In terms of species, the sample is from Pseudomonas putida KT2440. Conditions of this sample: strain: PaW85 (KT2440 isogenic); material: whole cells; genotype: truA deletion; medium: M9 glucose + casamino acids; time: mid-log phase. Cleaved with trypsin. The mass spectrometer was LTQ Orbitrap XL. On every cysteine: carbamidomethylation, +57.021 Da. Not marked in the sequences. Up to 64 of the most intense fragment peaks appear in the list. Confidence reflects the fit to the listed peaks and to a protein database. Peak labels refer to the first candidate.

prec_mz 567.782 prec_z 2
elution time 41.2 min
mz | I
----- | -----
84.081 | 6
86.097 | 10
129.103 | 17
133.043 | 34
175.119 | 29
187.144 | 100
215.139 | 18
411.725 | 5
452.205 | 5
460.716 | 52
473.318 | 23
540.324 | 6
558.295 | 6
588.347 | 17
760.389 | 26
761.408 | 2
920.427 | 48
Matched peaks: 175.119: y1; 473.318: y4; 588.347: y5; 760.389: y7; 920.427: y8; 460.716: y8²⁺; 215.139: b2; 452.205: y8-NH3²⁺; 187.144: a2; 84.081: imm. K-NH3; 86.097: imm. L/I; 133.043: imm. C(cam)
Ranked matches:
1. TLCGDN[Deamidated]GKLR, 99%
Monoisotopic mass: 1133.5499 Da | Protein: Oxidoreductase Rmd (rmd, Q88LX7) | Position in protein: 267-276 | Organism: Pseudomonas putida | Measured neutral mass: 1133.549 Da